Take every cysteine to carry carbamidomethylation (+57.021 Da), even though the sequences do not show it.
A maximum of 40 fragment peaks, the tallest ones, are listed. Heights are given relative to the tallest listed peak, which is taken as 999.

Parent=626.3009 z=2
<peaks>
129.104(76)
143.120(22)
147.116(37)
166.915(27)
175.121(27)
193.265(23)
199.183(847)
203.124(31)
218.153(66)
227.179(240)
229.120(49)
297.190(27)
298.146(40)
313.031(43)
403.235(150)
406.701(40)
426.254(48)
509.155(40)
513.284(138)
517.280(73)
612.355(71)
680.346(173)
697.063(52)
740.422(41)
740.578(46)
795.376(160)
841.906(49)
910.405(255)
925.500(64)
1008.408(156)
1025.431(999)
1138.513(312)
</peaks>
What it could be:
#1 ILDDDYNGQAK (confidence 0.99)
PTMs: none; Formula: C53H82N14O21; Theoretical neutral mass: 1250.5779 Da; Error: +7.5 ppm; Cleavages seen: 9 of 10; From protein: High affinity 3',5'-cyclic-AMP phosphodiesterase 7A (PDE7A, Q13946); Location: 135-145; Species: Homo sapiens; Precursor neutral mass: 1250.587 Da
Peak labels: y1-H2O at 129.104 | y1 at 147.116 | a2 at 199.183 | y2 at 218.153 | b2 at 227.179 | LD internal at 229.120 | y4 at 403.235 | DDDY internal at 509.155 | y5 at 517.280 | y6 at 680.346 | y7 at 795.376 | y8 at 910.405 | y9-NH3 at 1008.408 | y9 at 1025.431 | y10 at 1138.513

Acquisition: The biological source of the sample is Homo sapiens. Fragment ions were generated by HCD.